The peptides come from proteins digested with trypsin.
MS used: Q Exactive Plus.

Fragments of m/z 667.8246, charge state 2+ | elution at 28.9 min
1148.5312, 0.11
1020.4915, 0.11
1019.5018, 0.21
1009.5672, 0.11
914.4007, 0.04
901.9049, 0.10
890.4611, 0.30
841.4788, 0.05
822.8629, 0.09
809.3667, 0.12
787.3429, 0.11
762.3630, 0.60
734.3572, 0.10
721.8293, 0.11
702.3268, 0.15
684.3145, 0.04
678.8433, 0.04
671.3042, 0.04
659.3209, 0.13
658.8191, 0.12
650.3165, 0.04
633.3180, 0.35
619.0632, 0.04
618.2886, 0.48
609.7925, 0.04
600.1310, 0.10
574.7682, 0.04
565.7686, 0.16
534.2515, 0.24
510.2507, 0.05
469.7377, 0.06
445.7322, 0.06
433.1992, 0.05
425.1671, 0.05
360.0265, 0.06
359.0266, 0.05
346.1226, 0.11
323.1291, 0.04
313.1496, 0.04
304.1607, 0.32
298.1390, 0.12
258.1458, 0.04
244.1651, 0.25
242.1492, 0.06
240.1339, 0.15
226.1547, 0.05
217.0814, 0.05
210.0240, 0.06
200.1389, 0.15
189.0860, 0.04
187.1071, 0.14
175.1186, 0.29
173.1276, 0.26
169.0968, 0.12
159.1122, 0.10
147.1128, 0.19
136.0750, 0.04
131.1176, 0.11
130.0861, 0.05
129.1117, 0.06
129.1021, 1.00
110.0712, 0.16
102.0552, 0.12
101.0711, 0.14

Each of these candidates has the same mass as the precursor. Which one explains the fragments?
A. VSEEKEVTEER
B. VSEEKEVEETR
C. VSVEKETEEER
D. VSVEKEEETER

A - VSEEKEVTEER. Matching b and y ions: 15 for A, 13 for B, 7 for C and 7 for D.

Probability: 99%
Annotated peaks: y6 762.36 | y10^2 618.29 | y5 633.32 | y2 304.16 | y7 890.46 | y1 175.12 | y4 534.25 | y8 1019.50 | y9-H2O^2 565.77 | internal EK-H2O 240.13 | b6 702.33 | b2 187.11 | p-NH3^2 659.32 | b2-H2O 169.10 | b3-H2O 298.14 | p-H2O^2 658.82 | imm E 102.06 | internal SEE 346.12 | y9 1148.53 | a2 159.11 | y7^2 445.73 | imm R 129.11 | y3 433.20 | y8^2 510.25 | internal SE 217.08 | y9^2 574.77 | internal EK 258.15 | b6-H2O 684.31 | internal SE-CO 189.09